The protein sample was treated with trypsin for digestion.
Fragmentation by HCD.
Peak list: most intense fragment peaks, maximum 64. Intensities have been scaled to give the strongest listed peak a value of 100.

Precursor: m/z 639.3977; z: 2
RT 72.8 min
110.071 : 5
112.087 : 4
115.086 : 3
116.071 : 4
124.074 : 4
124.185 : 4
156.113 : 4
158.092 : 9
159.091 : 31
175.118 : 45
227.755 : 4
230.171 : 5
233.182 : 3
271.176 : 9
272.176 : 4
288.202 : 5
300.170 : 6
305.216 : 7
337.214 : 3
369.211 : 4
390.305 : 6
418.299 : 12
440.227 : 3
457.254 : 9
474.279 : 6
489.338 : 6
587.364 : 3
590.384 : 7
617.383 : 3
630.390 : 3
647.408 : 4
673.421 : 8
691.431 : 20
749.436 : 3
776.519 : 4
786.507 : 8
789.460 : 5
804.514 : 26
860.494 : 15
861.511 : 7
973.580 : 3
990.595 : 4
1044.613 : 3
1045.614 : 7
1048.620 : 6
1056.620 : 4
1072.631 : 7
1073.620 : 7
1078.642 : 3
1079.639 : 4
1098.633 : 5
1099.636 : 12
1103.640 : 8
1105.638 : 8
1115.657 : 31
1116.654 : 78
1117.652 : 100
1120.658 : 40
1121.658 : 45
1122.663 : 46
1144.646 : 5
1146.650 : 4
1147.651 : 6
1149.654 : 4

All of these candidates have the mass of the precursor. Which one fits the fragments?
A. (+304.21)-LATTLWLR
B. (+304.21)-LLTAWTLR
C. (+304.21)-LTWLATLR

(+304.21)-LATTLWLR, choice A. Matched b and y ions per candidate: 12 for A, 5 for B and 5 for C.

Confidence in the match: 0.99
Assignments:
- 175.118: y1
- 288.202: y2
- 474.279: y3
- 587.364: y4
- 789.460: y6
- 860.494: y7
- 418.299: b1
- 489.338: b2
- 590.384: b3
- 691.431: b4
- 804.514: b5
- 990.595: b6
- 158.092: y1-NH3
- 271.176: y2-NH3
- 457.254: y3-NH3
- 673.421: b4-H2O
- 786.507: b5-H2O
- 390.305: a1
- 776.519: a5
- 630.390: p-H2O^2+
- 112.087: imm R-NH3
- 159.091: imm W
- 305.216: cleaved tag